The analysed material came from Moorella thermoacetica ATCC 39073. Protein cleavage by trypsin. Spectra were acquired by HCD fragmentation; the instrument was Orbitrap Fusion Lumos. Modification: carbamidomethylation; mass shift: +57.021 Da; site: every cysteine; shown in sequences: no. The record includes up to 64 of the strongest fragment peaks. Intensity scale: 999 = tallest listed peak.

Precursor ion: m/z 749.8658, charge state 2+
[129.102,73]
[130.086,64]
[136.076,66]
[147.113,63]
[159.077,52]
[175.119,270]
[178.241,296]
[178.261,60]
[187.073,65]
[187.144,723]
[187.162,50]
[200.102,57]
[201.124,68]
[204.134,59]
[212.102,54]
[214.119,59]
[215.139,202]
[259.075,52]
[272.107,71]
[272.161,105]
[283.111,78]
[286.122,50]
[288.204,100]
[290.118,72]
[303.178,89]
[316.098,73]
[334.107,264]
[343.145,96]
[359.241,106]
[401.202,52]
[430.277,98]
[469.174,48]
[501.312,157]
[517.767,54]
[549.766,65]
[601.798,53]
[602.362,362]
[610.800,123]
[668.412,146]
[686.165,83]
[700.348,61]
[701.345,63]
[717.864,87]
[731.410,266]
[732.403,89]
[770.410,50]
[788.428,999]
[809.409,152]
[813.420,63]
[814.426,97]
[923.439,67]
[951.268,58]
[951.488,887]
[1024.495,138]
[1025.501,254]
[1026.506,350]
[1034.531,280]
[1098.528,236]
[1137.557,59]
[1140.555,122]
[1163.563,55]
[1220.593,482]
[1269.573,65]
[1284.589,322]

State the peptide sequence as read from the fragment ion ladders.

Given a precursor m/z of 749.8658 and a charge of 2+, the neutral mass equals 1497.717 Da.

With water plus a proton (19.018) as the starting point, the y ladder from the C-terminus reads:
y1 175.119: +156.101 = R
y2 288.204: +113.085 = L/I
y3 359.241: +71.037 = A
y4 430.277: +71.036 = A
y5 501.312: +71.035 = A
y6 602.362: +101.050 = T
y7 731.410: +129.048 = E
y8 788.428: +57.018 = G
y9 951.488: +163.060 = Y
y10 1098.528: +147.040 = M(+15.99)
y? 1284.589: +186.061 = a gap that could be W, or A + D, or E + G
From the end of the y ladder to the whole peptide (MH+): 214.14 = a gap that could be L/I + T

b series, read from the N-terminus, starting from a proton (1.007):
b2 215.139: +214.132 = a gap that could be L/I + T
b3 272.161: +57.022 = G
b4 401.202: +129.041 = E

Combined: [214.132 Da]GEM[Oxidation]YGETAAALR. These steps give only the mass of each gap. Any L could be I.

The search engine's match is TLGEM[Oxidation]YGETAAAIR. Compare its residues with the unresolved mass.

Gap 214.132 -> TL (214.132)
The whole peptide comes to 1497.713 Da, against 1497.717 measured.

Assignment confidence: confident
Explained peaks: 175.119 = y1, 288.204 = y2, 359.241 = y3, 430.277 = y4, 501.312 = y5, 602.362 = y6, 731.410 = y7, 788.428 = y8, 951.488 = y9, 1098.528 = y10, 549.766 = y10^2, 1284.589 = y12, 215.139 = b2, 272.161 = b3, 401.202 = b4, 770.410 = y8-18, 1034.531 = y10-64, 517.767 = y10-64^2, 1163.563 = y11-64, 1220.593 = y12-64, 187.144 = a2, 717.864 = precursor-64^2, 159.077 = int GE-28, 187.073 = int GE, 214.119 = int AAA, 316.098 = int GEM[Oxidation]-18, 334.107 = int GEM[Oxidation], 136.076 = immonium Y